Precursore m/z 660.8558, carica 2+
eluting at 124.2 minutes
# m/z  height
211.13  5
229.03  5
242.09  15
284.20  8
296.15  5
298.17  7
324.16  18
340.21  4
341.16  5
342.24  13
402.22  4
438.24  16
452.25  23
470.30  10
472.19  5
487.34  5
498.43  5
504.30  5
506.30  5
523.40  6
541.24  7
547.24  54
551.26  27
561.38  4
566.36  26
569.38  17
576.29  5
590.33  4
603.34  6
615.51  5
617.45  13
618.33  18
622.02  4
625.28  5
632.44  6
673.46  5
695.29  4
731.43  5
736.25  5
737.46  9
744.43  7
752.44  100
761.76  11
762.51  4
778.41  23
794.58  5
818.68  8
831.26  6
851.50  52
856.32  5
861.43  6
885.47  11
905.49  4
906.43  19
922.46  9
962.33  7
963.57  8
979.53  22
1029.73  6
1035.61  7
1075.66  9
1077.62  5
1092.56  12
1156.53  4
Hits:
- EVLQVWQYGAK [very high]
PTMs: none
Elemental formula: C62H93N15O17
Monoisotopic mass: 1319.6874 Da
Precursor error: +7.3 ppm
Cleavages seen: 6 of 10
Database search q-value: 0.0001
Neutral mass: 1319.697 Da
Stretches of unproven order: E1-V2, Y8-K11
Labelled peaks:
  438.24 y4
  566.36 y5
  752.44 y6
  851.50 y7
  979.53 y8
  1092.56 y9
  547.24 y9++
  229.03 b2
  342.24 b3
  470.30 b4
  569.38 b5
  211.13 b2-H2O
  324.16 b3-H2O
  452.25 b4-H2O
  551.26 b5-H2O
  737.46 b6-H2O
  1156.53 b10-H2O
  1075.66 y9-NH3 or a9

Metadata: Sample species: Leishmania donovani. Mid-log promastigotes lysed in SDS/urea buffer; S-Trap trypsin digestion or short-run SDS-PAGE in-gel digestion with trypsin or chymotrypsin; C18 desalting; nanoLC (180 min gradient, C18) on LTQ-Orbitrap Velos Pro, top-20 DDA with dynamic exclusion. Conditions of this sample: strain: HU3; material: promastigote cells; time: mid-logarithmic growth phase; medium: RPMI with 10% fetal bovine serum and hemin. Proteins were cut into peptides with trypsin. Source instrument: LTQ Orbitrap Velos. Fragment tolerance: 0.5 m/z.